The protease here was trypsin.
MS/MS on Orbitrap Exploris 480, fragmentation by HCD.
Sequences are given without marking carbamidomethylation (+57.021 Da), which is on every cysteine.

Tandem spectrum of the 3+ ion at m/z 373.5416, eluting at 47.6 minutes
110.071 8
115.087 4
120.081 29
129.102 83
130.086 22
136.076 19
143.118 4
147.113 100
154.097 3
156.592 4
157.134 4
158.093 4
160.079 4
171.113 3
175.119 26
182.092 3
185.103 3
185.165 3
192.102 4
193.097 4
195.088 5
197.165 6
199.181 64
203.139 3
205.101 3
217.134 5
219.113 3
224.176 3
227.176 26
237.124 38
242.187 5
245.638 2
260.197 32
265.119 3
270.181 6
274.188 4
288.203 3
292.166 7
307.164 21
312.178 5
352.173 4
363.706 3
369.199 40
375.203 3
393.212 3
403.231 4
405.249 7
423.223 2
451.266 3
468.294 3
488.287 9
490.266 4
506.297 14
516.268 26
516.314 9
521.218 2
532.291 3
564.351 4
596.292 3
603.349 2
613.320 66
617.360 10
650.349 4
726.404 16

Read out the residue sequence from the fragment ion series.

Converting the precursor at m/z 373.5416 (3+) to neutral mass gives 1117.603 Da.

Starting from water plus a proton (19.018), the y series reads from the C-terminus:
y1 175.119: +156.101 = R
y2 312.178: +137.059 = H
y3 369.199: +57.021 = G
y4 516.268: +147.069 = F
y5 613.320: +97.052 = P
y6 726.404: +113.084 = L/I
Last y -> MH+ (whole peptide): 392.21 = an unassigned stretch

Start at 1.007 (a proton) and follow the b series from the N-terminus:
b2 265.119: +264.112 = a gap (could be T + Y, in either order)
b3 393.212: +128.093 = K
b4 506.297: +113.085 = L/I
b5 603.349: +97.052 = P

Combined: [264.112]KLPFGHR. These steps give only the mass of each gap. Leu and Ile weigh the same, so both are written L.

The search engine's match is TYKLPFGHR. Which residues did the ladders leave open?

TY accounts for the 264.112 gap (calc. 264.111).
Peptide mass: 1117.603 Da (calculated).

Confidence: 0.99
Explained peaks:
imm H	110.07
imm F	120.08
imm Y	136.08
y2^2	156.59
y1-NH3	158.09
y1	175.12
y3^2	185.10
internal GH	195.09
a2	237.12
internal KL	242.19
b2	265.12
internal YK	292.17
y5^2	307.16
y2	312.18
y3-NH3	352.17
y6^2	363.71
y3	369.20
b3-H2O	375.20
b3	393.21
internal YKL	405.25
b4-H2O	488.29
b4	506.30
y4	516.27
y5-NH3	596.29
b5	603.35
y5	613.32
y6	726.40